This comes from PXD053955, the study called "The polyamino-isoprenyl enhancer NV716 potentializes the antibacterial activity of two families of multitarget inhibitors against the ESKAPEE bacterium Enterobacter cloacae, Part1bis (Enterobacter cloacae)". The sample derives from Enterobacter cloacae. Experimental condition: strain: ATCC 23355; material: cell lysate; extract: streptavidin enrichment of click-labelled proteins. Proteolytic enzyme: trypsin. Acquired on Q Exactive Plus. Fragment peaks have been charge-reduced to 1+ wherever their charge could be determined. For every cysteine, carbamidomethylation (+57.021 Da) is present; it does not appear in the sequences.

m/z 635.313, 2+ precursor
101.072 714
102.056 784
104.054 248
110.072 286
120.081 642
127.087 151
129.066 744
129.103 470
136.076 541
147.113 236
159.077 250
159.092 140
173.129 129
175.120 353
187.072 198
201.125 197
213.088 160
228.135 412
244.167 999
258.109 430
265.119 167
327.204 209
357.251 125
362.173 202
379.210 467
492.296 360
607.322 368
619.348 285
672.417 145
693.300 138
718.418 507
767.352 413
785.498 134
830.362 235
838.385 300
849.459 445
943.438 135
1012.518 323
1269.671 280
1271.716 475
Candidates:
  GAEYMVDFLPK, 0.99
Chemical formula: C59H88N12O17S
Theoretical neutral mass: 1268.6111 Da
Explained intensity: 56%
From protein: Nitrogen regulatory protein P-II (glnB, A0A0P8IEU0)
Residues: 48-58
Species: Enterobacter cloacae
Neutral mass: 1268.611 Da
Residues the ladder does not order: G1-A2, D7-F8
Labelled peaks:
101.072 → a2
102.056 → imm. E
104.054 → imm. M
120.081 → imm. F
129.066 → b2
129.103 → y1-18
136.076 → imm. Y
147.113 → y1
244.167 → y2
258.109 → b3
357.251 → y3
362.173 → VDF internal
619.348 → y5
718.418 → y6
849.459 → y7
1012.518 → y8